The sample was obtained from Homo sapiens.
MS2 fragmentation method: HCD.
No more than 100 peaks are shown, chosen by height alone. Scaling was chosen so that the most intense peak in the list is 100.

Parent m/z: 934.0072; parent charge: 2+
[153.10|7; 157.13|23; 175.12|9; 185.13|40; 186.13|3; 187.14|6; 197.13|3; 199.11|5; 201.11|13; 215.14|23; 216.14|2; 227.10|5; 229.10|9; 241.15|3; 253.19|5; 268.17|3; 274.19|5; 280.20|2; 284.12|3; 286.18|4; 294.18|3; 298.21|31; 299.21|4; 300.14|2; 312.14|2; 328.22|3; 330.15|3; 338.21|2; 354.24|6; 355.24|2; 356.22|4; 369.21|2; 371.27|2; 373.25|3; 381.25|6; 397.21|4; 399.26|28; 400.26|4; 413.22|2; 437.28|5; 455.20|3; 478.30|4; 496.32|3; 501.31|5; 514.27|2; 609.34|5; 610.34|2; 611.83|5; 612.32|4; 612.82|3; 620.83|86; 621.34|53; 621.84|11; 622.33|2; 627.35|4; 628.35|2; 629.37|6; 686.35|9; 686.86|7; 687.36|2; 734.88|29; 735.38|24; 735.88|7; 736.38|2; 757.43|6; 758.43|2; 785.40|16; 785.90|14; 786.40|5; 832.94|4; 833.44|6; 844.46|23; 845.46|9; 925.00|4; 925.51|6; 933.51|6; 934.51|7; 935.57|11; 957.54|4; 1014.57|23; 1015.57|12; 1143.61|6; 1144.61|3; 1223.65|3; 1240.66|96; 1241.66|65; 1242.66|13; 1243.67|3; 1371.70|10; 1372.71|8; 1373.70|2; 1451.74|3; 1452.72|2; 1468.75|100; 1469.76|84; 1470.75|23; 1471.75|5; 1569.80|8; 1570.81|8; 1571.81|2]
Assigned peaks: [(157.13, "a2"), (175.12, "y1"), (185.13, "b2"), (186.13, "b2 M+1"), (187.14, "internal LT-28"), (197.13, "internal LT-18"), (199.11, "internal TP"), (201.11, "internal PM-28"), (215.14, "internal LT"), (216.14, "internal LT M+1"), (227.10, "internal PE"), (229.10, "internal PM"), (274.19, "y2"), (280.20, "b3-18"), (284.12, "internal PEG"), (298.21, "b3"), (299.21, "b3 M+1"), (312.14, "internal TPM-18"), (328.22, "internal ILT"), (330.15, "internal TPM"), (371.27, "a4"), (373.25, "y3"), (381.25, "b4-18"), (397.21, "internal PEGL"), (399.26, "b4"), (400.26, "b4 M+1"), (455.20, "internal PMPE"), (478.30, "b5-18"), (496.32, "b5"), (501.31, "y4"), (609.34, "b6-18"), (610.34, "b6-18 M+1"), (611.83, "y11-18(2+)"), (612.32, "y11-18(2+) M+1"), (620.83, "y11(2+)"), (621.34, "y11(2+) M+1"), (621.84, "y11(2+) M+2"), (622.33, "y11(2+) M+3"), (627.35, "b6"), (628.35, "b6 M+1"), (629.37, "y5"), (686.35, "y12(2+)"), (686.86, "y12(2+) M+1"), (687.36, "y12(2+) M+2"), (734.88, "y13(2+)"), (735.38, "y13(2+) M+1"), (735.88, "y13(2+) M+2"), (736.38, "y13(2+) M+3"), (757.43, "y6"), (758.43, "y6 M+1"), (785.40, "y14(2+)"), (785.90, "y14(2+) M+1"), (786.40, "y14(2+) M+2"), (832.94, "y15-18(2+)"), (833.44, "y15-18(2+) M+1"), (844.46, "y7"), (845.46, "y7 M+1"), (925.00, "parent-18(2+)"), (957.54, "y8"), (1014.57, "y9"), (1015.57, "y9 M+1"), (1143.61, "y10"), (1144.61, "y10 M+1"), (1240.66, "y11"), (1241.66, "y11 M+1"), (1242.66, "y11 M+2"), (1243.67, "y11 M+3"), (1371.70, "y12"), (1372.71, "y12 M+1"), (1451.74, "y13-17"), (1468.75, "y13"), (1469.76, "y13 M+1"), (1470.75, "y13 M+2"), (1471.75, "y13 M+3"), (1569.80, "y14"), (1570.81, "y14 M+1"), (1571.81, "y14 M+2")]
Best candidate: AILTPMPEGLSQQQVVR, secure
Molecular formula: C81H139N23O25S
Monoisotopic mass: 1866.0033 Da
Mass error: -1.9 ppm
Intensity explained: 92%
Cleavages seen: 15 of 16
Organism: Homo sapiens
Observed mass: 1866.000 Da